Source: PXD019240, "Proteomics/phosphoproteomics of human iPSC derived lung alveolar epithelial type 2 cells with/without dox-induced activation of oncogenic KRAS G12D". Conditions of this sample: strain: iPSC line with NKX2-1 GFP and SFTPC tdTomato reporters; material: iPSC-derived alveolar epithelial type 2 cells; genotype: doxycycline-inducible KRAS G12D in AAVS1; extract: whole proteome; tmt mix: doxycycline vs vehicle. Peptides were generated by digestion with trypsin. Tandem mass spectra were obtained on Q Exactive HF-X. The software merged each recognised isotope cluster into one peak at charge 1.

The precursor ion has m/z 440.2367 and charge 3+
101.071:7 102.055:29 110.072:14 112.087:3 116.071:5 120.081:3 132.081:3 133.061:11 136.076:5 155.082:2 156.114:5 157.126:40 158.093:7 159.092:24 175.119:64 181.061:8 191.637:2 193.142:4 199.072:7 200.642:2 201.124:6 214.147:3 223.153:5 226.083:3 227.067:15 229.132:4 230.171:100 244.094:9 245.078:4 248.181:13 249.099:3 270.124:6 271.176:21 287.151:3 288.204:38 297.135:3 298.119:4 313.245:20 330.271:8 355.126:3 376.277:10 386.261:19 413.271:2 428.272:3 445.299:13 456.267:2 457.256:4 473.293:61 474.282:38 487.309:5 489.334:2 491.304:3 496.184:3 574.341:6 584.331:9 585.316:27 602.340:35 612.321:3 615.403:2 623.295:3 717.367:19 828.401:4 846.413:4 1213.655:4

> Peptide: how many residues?
8 residues.

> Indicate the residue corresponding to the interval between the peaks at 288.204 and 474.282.
The separation is 186.078, consistent with tryptophan (W) at residue mass 186.079.

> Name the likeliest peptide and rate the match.
DK(tmt)EDQWIR
Probability: 99%

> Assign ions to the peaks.
whole tag = 230.171 | y1 = 175.119 | b2 = 473.293 | y2 = 288.204 | y3 = 474.282 | b3 = 602.340 | imm(E) = 102.055 | b3-NH3 = 585.316 | imm(W) = 159.092 | y2-NH3 = 271.176 | b4 = 717.367 | int. ED-H2O = 227.067 | a2 = 445.299 | int. DQ = 244.094 | b3-H2O = 584.331 | imm(Q) = 101.071 | y1-NH3 = 158.093 | a3 = 574.341 | int. K(tmt)E = 487.309 | y6 = 846.413 | int. ED = 245.078 | y3-NH3 = 457.256 | b5-NH3 = 828.401 | y3-NH3(2+) = 229.132 | imm(R-NH3) = 112.087 | b2-NH3 = 456.267

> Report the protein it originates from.
Acireductone dioxygenase (ADI1, Q9BV57), residues 109 to 116.

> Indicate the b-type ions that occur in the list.
b2, b3 and b4.

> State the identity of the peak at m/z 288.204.
m/z 288.204 is labelled y2, which refers to the last 2 residues (IR), charge 1+.